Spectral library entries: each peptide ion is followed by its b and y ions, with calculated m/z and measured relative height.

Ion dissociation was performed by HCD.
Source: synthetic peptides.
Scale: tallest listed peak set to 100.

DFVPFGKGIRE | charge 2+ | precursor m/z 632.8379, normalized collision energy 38
903.505 100 [y8]
263.103 57 [b2]
659.383 42 [y6]
452.256 32 [y8^2]
806.452 30 [y7]
403.730 14 [y7^2]
474.267 14 [y4]
602.362 6 [y5]
1002.573 4 [y9]
304.162 3 [y2]
330.195 3 [y6^2]
362.171 2 [b3]
417.246 2 [y3]
501.790 2 [y9^2]
301.685 1 [y5^2]

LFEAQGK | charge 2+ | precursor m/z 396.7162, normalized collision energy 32
532.273 100 [y5]
679.341 72 [y6]
403.230 58 [y4]
204.134 49 [y2]
332.193 27 [y3]
147.113 16 [y1]
261.160 15 [b2]
340.174 3 [y6^2]
461.239 2 [b4]

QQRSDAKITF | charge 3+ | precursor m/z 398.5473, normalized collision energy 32
166.086 100 [y1]
686.322 69 [b6]
267.134 42 [y2]
508.313 7 [y4]
615.284 7 [b5]
814.417 7 [b7]
464.254 5 [b8^2]
500.258 5 [b4]
533.288 5 [y9^2]
579.350 5 [y5]
207.116 4 [b3^2]
469.259 4 [y8^2]
250.632 3 [b4^2]
514.778 3 [b9^2]
781.409 3 [y7]
407.712 2 [b7^2]

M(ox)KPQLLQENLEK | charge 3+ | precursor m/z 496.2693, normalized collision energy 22
760.384 100 [y6]
614.333 74 [b5]
632.325 37 [y5]
307.670 26 [b5^2]
364.212 21 [b6^2]
873.468 19 [y7]
501.249 17 [b4]
437.237 15 [y7^2]
727.417 12 [b6]
380.695 10 [y6^2]
606.326 10 [b10^2]
428.241 9 [b7^2]
503.282 8 [y4]
147.113 4 [y1]
251.128 3 [b4^2]
389.239 3 [y3]
493.779 3 [y8^2]
276.138 2 [b2]
492.763 2 [b8^2]
549.784 2 [b9^2]
670.383 2 [y11^2]
986.552 2 [y8]
855.476 1 [b7]

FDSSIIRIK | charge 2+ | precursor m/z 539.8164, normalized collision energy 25
408.769 100 [y7^2]
816.530 62 [y7]
263.103 39 [b2]
529.382 35 [y4]
729.498 22 [y6]
466.282 20 [y8^2]
642.466 19 [y5]
931.557 19 [y8]
416.298 14 [y3]
932.520 11 [b8]
350.135 10 [b3]
147.113 7 [y1]
819.436 7 [b7]
260.197 5 [y2]
437.167 4 [b4]
410.222 3 [b7^2]
550.251 3 [b5]
365.253 2 [y6^2]
321.737 1 [y5^2]

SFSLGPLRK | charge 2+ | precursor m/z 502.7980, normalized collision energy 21
570.372 100 [y5]
770.488 80 [y7]
385.748 71 [y7^2]
513.351 45 [y4]
235.108 39 [b2]
683.456 36 [y6]
322.140 33 [b3]
342.232 9 [y6^2]
459.282 9 [y8^2]
147.113 7 [y1]

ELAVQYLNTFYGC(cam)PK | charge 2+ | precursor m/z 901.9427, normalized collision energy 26
314.171 100 [b3]
1262.587 100 [y10]
986.440 87 [y8]
1390.646 82 [y11]
1099.524 81 [y9]
461.218 39 [y4]
413.239 37 [b4]
244.166 36 [y2]
243.134 34 [b2]
624.281 32 [y5]
872.397 30 [y7]
704.361 26 [b6]
771.349 24 [y6]
541.298 20 [b5]
404.196 16 [y3]
1489.714 16 [y12]
695.827 15 [y11^2]
745.361 11 [y12^2]
817.445 11 [b7]
1560.752 8 [y13]
780.879 4 [y13^2]
1032.536 4 [b9]
931.488 3 [b8]
147.113 2 [y1]
1179.604 2 [b10]
631.797 1 [y10^2]
1342.668 1 [b11]

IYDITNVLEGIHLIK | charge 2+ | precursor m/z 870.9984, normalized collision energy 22
922.572 100 [y8]
1236.731 80 [y11]
392.182 60 [b3]
510.340 60 [y4]
732.925 60 [y13^2]
809.488 50 [y7]
819.425 50 [b7]
1135.683 50 [y10]
680.445 40 [y6]
814.456 30 [y14^2]
1021.640 30 [y9]
1594.884 30 [b14]
147.113 20 [y1]
277.155 20 [b2]
373.281 20 [y3]
505.266 20 [b4]
675.411 20 [y12^2]
932.509 20 [b8]
1061.551 20 [b9]
1231.657 20 [b11]
1464.842 20 [y13]
1481.800 20 [b13]
260.197 10 [y2]
606.313 10 [b5]
1349.815 10 [y12]
1368.716 10 [b12]

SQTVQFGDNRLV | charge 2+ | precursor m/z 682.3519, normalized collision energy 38
216.098 100 [b2]
501.314 87 [y4]
948.490 65 [y8]
820.431 61 [y7]
317.146 44 [b3]
673.363 44 [y6]
1148.606 34 [y10]
1047.558 26 [y9]
616.341 6 [y5]
387.271 5 [y3]
416.214 3 [b4]
231.170 2 [y2]
118.086 1 [y1]

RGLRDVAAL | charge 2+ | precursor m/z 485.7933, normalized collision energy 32
299.675 100 [b5^2]
420.246 25 [b8^2]
132.102 22 [y1]
203.139 22 [y2]
384.727 18 [b7^2]
814.478 10 [y8]
349.209 8 [b6^2]
242.161 7 [b4^2]
274.176 2 [y3]
483.315 2 [b4]
757.457 2 [y7]
598.342 1 [b5]

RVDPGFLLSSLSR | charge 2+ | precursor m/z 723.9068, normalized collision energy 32
1076.610 100 [y10]
371.204 92 [b3]
175.119 7 [y1]
785.430 3 [b7]
1272.695 3 [b12]
1290.705 3 [y12]
898.515 2 [b8]
1072.579 2 [b10]
1185.663 2 [b11]
1191.637 2 [y11]

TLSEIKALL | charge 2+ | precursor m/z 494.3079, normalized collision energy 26
773.477 100 [y7]
215.139 45 [b2]
132.102 12 [y1]
557.402 11 [y5]
856.514 11 [b8]
686.445 9 [y6]
743.430 8 [b7]
444.318 7 [y4]
302.171 5 [b3]
245.186 3 [y2]
387.242 2 [y7^2]
431.214 2 [b4]
443.784 2 [y8^2]
544.298 2 [b5]
886.561 2 [y8]